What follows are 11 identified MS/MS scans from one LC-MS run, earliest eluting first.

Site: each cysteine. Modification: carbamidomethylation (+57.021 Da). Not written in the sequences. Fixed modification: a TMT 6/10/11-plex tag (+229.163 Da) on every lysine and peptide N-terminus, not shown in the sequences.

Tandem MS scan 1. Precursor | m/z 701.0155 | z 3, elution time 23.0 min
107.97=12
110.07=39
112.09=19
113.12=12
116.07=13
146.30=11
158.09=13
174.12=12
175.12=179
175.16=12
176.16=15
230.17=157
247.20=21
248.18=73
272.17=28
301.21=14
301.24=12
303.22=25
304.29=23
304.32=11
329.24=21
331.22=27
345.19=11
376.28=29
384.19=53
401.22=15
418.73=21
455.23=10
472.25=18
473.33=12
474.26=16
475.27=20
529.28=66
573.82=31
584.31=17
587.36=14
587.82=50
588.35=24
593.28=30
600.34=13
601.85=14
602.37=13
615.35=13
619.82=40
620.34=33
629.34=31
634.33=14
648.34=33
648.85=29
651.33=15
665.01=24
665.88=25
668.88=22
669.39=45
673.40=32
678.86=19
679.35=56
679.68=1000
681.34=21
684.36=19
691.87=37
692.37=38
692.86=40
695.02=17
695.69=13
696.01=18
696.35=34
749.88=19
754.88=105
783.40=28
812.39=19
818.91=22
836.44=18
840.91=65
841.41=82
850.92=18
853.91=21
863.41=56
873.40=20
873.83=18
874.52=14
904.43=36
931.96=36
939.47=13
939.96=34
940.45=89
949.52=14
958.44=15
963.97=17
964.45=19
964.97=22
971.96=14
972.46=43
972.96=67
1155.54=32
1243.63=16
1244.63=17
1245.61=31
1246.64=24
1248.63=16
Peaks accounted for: 175.12 is y1 +R | 401.22 is y3 +PE | 472.25 is y4 +A | 863.41 is y7 +PYM | 754.88 is y11++ | 812.39 is y12++ +D | 331.22 is b1 +T | 593.28 is b3 +M[Oxidation]D | 619.82 is b7++ | 749.88 is b9++ +PY | 850.92 is b11++ +MA | 963.97 is b13++ +PE | 158.09 is y1-NH3 | 384.19 is y3-NH3 | 455.23 is y4-NH3 | 529.28 is b3-CH4SO | 303.22 is a1 | 679.68 is parent-CH4SO+++ | 695.02 is parent-H2O+++ | 112.09 is Imm-R-NH3 | 230.17 is whole tag
Candidate peptides:
1. TM[Oxidation]DAGCKPYMAPER (prob. 99%)
Calculated mass: 2100.0208 Da | Observed mass: 2100.025 Da

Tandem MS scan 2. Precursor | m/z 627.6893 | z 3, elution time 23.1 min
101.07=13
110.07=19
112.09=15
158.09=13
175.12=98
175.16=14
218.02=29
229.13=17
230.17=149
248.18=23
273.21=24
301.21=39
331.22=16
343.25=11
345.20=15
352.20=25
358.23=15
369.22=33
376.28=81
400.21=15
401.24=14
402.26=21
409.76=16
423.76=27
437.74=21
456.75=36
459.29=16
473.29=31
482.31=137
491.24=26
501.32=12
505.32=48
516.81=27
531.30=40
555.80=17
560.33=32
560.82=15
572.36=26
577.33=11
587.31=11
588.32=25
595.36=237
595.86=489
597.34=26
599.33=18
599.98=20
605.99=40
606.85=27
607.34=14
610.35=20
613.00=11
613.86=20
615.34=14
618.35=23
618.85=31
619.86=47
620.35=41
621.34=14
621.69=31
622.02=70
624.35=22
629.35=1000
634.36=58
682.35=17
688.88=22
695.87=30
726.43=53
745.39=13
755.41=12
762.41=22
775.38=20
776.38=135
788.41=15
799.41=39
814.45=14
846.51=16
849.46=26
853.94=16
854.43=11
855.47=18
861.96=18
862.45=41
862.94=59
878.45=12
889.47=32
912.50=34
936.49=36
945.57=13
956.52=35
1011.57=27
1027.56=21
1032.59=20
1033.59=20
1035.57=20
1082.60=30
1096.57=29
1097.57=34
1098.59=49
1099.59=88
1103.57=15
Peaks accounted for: 376.28 is y1 +K | 505.32 is y2 +E | 634.36 is y3 +E | 762.41 is y4 +Q | 849.46 is y5 +S | 936.49 is y6 +S | 618.35 is y9++ +TVV | 846.51 is b5 | 423.76 is b5++ | 945.57 is b6 +V | 473.29 is b6++ | 516.81 is b7++ +S | 624.35 is b9++ +SQ | 688.88 is b10++ +E | 745.39 is y4-NH3 | 629.35 is b3-NH3 | 615.34 is b9-H2O++ | 621.69 is parent-H2O+++ | 622.02 is parent-NH3+++ | 101.07 is Imm-Q | 112.09 is Imm-R-NH3 | 230.17 is whole tag | 618.85 is y9++ M+1
Candidate peptides:
1. RYPTVVSSQEEK (prob. 99%)
Calculated mass: 1880.0409 Da | Observed mass: 1880.046 Da

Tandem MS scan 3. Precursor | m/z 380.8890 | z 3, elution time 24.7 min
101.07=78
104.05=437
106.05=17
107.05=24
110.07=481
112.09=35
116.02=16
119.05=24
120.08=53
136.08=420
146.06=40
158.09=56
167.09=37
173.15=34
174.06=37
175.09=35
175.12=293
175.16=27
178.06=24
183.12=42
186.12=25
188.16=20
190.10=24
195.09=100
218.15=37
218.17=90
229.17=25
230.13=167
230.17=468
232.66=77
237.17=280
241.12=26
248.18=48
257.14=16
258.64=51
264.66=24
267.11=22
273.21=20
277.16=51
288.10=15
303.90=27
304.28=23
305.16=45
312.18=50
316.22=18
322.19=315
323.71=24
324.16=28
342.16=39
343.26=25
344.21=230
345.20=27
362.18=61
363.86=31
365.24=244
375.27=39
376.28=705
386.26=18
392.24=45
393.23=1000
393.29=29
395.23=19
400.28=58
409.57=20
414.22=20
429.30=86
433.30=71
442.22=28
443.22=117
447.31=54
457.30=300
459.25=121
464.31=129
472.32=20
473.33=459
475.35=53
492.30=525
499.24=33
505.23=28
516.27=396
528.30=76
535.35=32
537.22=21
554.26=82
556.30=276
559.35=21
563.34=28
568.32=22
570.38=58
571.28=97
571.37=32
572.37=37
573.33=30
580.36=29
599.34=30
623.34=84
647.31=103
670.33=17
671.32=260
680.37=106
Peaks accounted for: 175.12 is y1 +R | 312.18 is y2 +H | 443.22 is y3 +M | 571.28 is y4 +Q | 344.21 is b1 +N | 457.30 is b2 +L | 570.38 is b3 +L | 158.09 is y1-NH3 | 554.26 is y4-NH3 | 316.22 is a1 | 429.30 is a2 | 101.07 is Imm-Q | 104.05 is Imm-M | 110.07 is Imm-H | 112.09 is Imm-R-NH3 | 230.17 is whole tag
Candidate peptides:
1. NLLQMHR (prob. 98%)
Calculated mass: 1139.6436 Da | Observed mass: 1139.645 Da
Further peaks fit a co-eluting peptide: YVMGHFR [z=3] - 322.19 is y2 | 459.25 is y3 | 492.30 is b2 | 516.27 is y4 | 623.34 is b3 | 647.31 is y5 | 680.37 is b4

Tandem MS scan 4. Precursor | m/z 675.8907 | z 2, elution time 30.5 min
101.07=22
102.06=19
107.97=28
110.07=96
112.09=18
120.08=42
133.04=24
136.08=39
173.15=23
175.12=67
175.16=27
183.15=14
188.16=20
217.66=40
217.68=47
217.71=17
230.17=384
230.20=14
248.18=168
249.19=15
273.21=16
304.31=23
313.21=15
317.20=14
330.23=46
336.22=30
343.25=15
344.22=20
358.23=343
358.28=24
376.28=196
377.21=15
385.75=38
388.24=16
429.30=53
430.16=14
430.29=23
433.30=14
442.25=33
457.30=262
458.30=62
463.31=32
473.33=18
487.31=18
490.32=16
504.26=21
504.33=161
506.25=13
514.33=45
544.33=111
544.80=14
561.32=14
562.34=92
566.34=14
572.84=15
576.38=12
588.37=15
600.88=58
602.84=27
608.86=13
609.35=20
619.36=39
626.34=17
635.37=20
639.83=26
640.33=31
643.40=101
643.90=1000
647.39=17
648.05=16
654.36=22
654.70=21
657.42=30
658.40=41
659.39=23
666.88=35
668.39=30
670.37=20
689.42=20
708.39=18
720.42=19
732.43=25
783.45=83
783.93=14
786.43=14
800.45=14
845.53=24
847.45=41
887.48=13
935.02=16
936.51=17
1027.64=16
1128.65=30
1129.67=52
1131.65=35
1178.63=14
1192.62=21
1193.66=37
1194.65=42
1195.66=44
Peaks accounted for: 376.28 is y1 +K | 504.33 is y2 +Q | 619.36 is y3 +D | 845.53 is y5 +LL | 377.21 is b1 +M[Oxidation] | 506.25 is b2 +E | 847.45 is b5 +LLD | 487.31 is y2-NH3 | 442.25 is b2-CH4SO | 783.45 is b5-CH4SO | 666.88 is parent-H2O++ | 101.07 is Imm-Q | 102.06 is Imm-E | 230.17 is whole tag
Candidate peptides:
1. M[Oxidation]ELLDQK (prob. 90%)
Calculated mass: 1349.7630 Da | Observed mass: 1349.767 Da

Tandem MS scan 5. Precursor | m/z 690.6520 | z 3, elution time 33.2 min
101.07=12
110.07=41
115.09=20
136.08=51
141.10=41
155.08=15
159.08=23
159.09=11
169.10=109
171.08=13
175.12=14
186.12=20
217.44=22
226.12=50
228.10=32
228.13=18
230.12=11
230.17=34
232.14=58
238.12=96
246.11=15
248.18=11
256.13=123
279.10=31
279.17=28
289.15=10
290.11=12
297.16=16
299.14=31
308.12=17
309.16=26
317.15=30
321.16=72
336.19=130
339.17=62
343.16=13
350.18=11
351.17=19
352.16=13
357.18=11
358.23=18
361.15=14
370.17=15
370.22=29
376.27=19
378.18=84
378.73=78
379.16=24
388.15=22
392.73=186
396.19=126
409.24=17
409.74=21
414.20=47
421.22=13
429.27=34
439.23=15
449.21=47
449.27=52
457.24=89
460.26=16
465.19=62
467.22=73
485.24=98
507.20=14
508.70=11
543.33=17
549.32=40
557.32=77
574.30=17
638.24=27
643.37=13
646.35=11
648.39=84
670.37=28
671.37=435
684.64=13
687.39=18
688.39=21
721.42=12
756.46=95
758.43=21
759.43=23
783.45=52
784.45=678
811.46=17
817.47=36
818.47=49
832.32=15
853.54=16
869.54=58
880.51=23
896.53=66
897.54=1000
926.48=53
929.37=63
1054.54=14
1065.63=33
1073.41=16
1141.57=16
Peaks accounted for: 175.12 is y1 +R | 232.14 is y2 +G | 507.20 is y4 +CD | 638.24 is y5 +M | 388.15 is y6++ +H | 832.32 is y7 +G | 929.37 is y8 +P | 465.19 is y8++ | 508.70 is y9++ +S | 549.32 is b3 +FTA | 648.39 is b4 +V | 811.46 is b5 +Y | 926.48 is b6 +D | 1054.54 is b8 +AG | 1141.57 is b9 +S | 110.07 is Imm-H | 136.08 is Imm-Y | 230.17 is whole tag
Candidate peptides:
1. FTAVYDAGSPGHMCDGR (prob. 90%)
Calculated mass: 2068.9298 Da | Observed mass: 2068.934 Da

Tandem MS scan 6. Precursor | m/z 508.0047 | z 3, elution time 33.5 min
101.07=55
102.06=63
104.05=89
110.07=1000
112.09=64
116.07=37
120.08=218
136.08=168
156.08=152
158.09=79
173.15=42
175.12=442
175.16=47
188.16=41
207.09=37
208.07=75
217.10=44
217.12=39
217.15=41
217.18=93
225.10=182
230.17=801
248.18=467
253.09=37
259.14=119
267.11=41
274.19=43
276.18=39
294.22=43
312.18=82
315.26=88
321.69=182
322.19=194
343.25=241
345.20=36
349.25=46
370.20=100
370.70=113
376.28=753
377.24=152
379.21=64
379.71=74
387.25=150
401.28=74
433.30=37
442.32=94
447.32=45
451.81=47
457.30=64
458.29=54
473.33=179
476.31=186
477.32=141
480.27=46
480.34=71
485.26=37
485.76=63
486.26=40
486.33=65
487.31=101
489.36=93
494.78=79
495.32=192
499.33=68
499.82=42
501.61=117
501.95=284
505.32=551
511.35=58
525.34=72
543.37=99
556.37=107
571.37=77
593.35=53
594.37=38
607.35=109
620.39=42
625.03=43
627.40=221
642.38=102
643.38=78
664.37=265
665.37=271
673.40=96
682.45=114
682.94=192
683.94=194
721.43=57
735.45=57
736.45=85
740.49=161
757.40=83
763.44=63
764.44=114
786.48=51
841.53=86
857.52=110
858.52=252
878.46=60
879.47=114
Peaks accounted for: 376.28 is y1 +K | 473.33 is y2 +P | 620.39 is y3 +F | 294.22 is b1++ +K | 401.28 is b3++ +LT | 451.81 is b4++ +T | 525.34 is b5++ +F | 120.08 is Imm-F | 230.17 is whole tag
Candidate peptides:
1. KLTTFPK (prob. 90%)
Calculated mass: 1520.9899 Da | Observed mass: 1520.992 Da

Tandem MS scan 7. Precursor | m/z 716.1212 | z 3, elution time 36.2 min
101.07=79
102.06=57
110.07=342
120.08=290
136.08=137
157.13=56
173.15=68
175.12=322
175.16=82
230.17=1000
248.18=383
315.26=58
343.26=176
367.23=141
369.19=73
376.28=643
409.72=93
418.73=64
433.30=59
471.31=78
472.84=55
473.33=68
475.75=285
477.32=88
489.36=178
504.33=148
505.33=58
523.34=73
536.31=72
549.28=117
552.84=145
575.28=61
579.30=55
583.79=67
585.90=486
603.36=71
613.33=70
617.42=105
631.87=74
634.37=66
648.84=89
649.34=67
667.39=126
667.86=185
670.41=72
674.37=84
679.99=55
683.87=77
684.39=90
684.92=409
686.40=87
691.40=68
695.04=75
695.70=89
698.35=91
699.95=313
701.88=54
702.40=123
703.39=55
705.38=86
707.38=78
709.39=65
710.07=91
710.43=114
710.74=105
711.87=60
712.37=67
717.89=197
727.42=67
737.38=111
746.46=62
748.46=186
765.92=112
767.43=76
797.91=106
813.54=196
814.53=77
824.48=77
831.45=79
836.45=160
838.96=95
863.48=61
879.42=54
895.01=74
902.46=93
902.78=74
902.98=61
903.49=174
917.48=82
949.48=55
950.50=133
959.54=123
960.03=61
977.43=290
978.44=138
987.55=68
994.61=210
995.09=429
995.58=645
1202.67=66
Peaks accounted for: 376.28 is y1 +K | 536.31 is y2 +C | 748.46 is y4 +LV | 863.48 is y5 +D | 1202.67 is y8 +PLE | 472.84 is b2++ +KK | 699.95 is b6++ | 102.06 is Imm-E | 230.17 is whole tag
Candidate peptides:
1. KKPLEDLVCK (prob. 90%)
Calculated mass: 2145.3367 Da | Observed mass: 2145.342 Da

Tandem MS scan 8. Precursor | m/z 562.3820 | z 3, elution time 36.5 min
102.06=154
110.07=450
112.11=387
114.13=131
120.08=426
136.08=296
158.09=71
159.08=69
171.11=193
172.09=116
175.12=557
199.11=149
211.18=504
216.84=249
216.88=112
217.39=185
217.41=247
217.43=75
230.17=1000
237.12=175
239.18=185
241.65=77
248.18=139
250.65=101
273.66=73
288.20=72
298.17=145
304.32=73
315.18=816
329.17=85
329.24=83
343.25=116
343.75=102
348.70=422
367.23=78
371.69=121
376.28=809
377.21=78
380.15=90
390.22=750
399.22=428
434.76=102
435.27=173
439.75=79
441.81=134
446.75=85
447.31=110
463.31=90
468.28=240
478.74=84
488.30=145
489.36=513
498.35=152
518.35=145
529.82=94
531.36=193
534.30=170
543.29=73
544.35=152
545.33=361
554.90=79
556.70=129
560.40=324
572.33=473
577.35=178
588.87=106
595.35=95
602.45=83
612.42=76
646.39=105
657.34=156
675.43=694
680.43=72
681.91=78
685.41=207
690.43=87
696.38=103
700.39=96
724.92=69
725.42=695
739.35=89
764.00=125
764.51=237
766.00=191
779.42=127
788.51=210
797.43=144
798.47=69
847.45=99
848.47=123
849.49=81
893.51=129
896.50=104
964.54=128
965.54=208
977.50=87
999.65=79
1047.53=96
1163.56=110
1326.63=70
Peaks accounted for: 376.28 is y1 +K | 463.31 is y2 +S | 577.35 is y3 +N | 690.43 is y4 +L | 999.65 is y7 +PVL | 329.24 is b1 +V | 343.75 is b2++ +K | 441.81 is b4++ +PV | 498.35 is b5++ +L | 554.90 is b6++ +L | 556.70 is parent-NH3+++ | 230.17 is whole tag
Candidate peptides:
1. VKPVLLNSK (prob. 90%)
Calculated mass: 1684.1220 Da | Observed mass: 1684.124 Da

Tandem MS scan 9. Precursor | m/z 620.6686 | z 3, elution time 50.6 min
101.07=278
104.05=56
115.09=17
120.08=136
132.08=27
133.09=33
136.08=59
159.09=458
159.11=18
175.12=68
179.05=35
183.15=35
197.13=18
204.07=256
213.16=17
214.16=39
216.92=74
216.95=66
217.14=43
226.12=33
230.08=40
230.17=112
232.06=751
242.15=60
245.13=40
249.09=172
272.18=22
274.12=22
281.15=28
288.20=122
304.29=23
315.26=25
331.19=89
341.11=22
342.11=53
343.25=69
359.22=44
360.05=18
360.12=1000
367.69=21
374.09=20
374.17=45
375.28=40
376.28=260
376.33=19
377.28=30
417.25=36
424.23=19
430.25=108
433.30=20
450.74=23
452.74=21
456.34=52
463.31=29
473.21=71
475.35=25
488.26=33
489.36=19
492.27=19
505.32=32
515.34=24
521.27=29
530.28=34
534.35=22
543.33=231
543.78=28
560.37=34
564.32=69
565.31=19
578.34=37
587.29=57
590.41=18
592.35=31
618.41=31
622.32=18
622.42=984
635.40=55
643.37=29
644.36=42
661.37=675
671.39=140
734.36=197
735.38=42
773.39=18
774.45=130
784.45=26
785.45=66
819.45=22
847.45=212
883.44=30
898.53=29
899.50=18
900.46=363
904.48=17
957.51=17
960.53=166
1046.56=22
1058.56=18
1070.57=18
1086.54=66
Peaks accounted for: 175.12 is y1 +R | 288.20 is y2 +L | 417.25 is y3 +E | 661.37 is y5 +PF | 331.19 is y5++ | 774.45 is y6 +L | 960.53 is y7 +W | 359.22 is b1 +E | 430.25 is b2 +A | 543.33 is b3 +L | 671.39 is b4 +Q | 900.46 is b6 +ND | 1086.54 is b7 +W | 883.44 is b6-NH3 | 515.34 is a3 | 374.17 is PFE internal | 101.07 is Imm-Q | 120.08 is Imm-F | 159.09 is Imm-W | 230.17 is whole tag
Candidate peptides:
1. EALQNDWLPFELR (prob. 99%)
Calculated mass: 1858.9780 Da | Observed mass: 1858.984 Da

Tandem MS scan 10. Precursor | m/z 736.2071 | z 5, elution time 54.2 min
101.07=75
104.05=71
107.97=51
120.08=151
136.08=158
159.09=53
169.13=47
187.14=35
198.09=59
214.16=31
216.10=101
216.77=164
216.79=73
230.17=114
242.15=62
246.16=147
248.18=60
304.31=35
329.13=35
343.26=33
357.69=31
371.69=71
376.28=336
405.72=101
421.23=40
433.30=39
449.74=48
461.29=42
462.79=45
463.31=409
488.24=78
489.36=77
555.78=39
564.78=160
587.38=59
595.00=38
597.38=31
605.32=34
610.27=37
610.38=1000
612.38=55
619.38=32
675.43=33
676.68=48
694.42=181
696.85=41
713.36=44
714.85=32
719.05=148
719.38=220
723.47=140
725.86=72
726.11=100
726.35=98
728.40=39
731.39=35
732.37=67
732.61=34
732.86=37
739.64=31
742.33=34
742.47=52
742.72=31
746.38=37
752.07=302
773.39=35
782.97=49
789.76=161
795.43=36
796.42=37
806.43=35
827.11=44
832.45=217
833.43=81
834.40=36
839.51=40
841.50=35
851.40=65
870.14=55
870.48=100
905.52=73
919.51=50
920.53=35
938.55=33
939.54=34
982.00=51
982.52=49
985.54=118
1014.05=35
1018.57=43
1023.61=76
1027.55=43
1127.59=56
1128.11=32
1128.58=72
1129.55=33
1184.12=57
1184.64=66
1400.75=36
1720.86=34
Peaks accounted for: 376.28 is y1 +K | 463.31 is y2 +S | 610.38 is y3 +F | 723.47 is y4 +I | 938.55 is y6 +NT | 343.26 is b1 +L | 605.32 is b3 +M[Oxidation]D | 371.69 is b4++ +H | 421.23 is b5++ +V | 449.74 is b6++ +G | 1128.58 is b8 +TE | 564.78 is b8++ | 713.36 is b11++ +PSI | 595.00 is b12+++ +K | 1014.05 is b14++ +ED | 719.05 is b15+++ +Q | 1127.59 is b16++ +V | 752.07 is b16+++ | 1184.12 is b17++ +I | 789.76 is b17+++ | 832.45 is b18+++ +Q | 870.14 is b19+++ +L | 920.53 is y6-H2O | 555.78 is b8-H2O++ | 732.61 is parent-H2O^5 | 198.09 is NT-H2O internal | 214.16 is IQ-CO internal | 216.10 is NT internal | 242.15 is IQ internal | 101.07 is Imm-Q | 104.05 is Imm-M | 120.08 is Imm-F | 230.17 is whole tag | 719.38 is b15+++ M+1 | 870.48 is b19+++ M+1
Candidate peptides:
1. LM[Oxidation]DHVGTEPSIKEDQVIQLMNTIFSK (prob. 99%)
Calculated mass: 3675.9824 Da | Observed mass: 3675.999 Da

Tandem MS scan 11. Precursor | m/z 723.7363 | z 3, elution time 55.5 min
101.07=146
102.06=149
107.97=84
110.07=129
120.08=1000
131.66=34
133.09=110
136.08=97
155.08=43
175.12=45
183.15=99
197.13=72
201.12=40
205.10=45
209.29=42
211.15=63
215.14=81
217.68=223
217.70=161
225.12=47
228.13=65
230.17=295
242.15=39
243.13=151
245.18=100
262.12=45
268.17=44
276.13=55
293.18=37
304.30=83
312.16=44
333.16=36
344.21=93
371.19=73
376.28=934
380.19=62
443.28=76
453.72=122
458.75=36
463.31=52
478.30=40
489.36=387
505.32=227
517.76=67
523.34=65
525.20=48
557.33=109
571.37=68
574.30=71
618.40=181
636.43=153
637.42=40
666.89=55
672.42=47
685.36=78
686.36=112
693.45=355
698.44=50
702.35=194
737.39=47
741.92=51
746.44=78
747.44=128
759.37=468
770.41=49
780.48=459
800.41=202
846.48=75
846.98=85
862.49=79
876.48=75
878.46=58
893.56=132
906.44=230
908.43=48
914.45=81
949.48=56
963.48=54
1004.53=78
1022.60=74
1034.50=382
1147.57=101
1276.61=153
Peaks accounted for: 376.28 is y1 +K | 489.36 is y2 +L | 245.18 is y2++ | 636.43 is y3 +F | 693.45 is y4 +G | 780.48 is y5 +S | 893.56 is y6 +I | 1022.60 is y7 +E | 702.35 is b4 | 759.37 is b5 +G | 906.44 is b6 +F | 1034.50 is b7 +Q | 1147.57 is b8 +L | 1276.61 is b9 +E | 846.48 is y13-H2O++ | 846.98 is y13-NH3++ | 201.12 is IS internal | 205.10 is GF internal | 215.14 is LE-CO internal | 225.12 is LE-H2O internal | 243.13 is LE internal | 276.13 is FQ internal | 371.19 is QLE internal | 101.07 is Imm-Q | 102.06 is Imm-E | 120.08 is Imm-F | 230.17 is whole tag
Candidate peptides:
1. DDLEGFQLEISGFLK (prob. 99%)
Calculated mass: 2168.1771 Da | Observed mass: 2168.187 Da

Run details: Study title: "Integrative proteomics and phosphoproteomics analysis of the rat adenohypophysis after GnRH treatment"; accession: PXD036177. Organism(s): Rattus norvegicus. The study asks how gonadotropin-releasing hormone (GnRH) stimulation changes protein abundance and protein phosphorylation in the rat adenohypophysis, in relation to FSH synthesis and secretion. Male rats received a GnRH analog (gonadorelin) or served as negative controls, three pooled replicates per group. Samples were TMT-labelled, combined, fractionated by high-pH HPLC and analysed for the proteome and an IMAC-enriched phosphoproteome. Recorded for this sample: material: adenohypophysis; multiplexed conditions: negative control and GnRH (gonadorelin) treated. The enzyme used for digestion was trypsin. Acquisition: HCD on Q Exactive HF.